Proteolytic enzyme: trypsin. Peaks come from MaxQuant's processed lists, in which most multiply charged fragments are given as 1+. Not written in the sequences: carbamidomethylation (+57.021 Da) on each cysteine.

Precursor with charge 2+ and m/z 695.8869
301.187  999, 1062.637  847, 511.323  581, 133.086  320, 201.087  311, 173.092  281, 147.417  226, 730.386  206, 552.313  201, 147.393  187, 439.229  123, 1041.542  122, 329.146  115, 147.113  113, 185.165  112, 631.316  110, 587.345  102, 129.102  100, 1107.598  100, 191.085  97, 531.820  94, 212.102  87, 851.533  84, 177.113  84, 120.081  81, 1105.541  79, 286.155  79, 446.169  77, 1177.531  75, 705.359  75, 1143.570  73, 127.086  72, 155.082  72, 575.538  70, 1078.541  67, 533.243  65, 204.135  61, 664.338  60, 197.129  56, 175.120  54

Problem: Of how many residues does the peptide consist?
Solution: The peptide has 13 residues.

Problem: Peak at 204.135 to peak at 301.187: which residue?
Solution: Peak-to-peak difference 97.052; matches proline (P), residue mass 97.053.

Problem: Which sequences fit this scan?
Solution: AEQPNLNLPLPGK [99%]

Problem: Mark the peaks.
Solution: 301.187 y3, 1062.637 y10, 511.323 y5, 201.087 b2, 173.092 a2, 552.313 PNLNL internal, 439.229 PNLN internal, 329.146 b3, 147.113 y1, 129.102 y1-H2O, 531.820 y10 2+, 212.102 PN internal, 851.533 y8, 127.086 PG-CO internal, 155.082 PG internal, 204.135 y2

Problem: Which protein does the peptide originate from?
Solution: Sorting nexin-16 (LOC118281003, A0A9R0ETX2, Spodoptera frugiperda), residues 152 to 164; number of other genes with the same peptide: 2.

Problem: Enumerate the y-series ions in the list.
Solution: y1, y2, y3, y5, y8 and y10.

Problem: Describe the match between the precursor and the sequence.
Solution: Since the calculated m/z is 695.8881, the error works out to -1.7 ppm.

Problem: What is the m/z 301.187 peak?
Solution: Assignment for m/z 301.187: y3, i.e. the last 3 residues (PGK), charge 1+.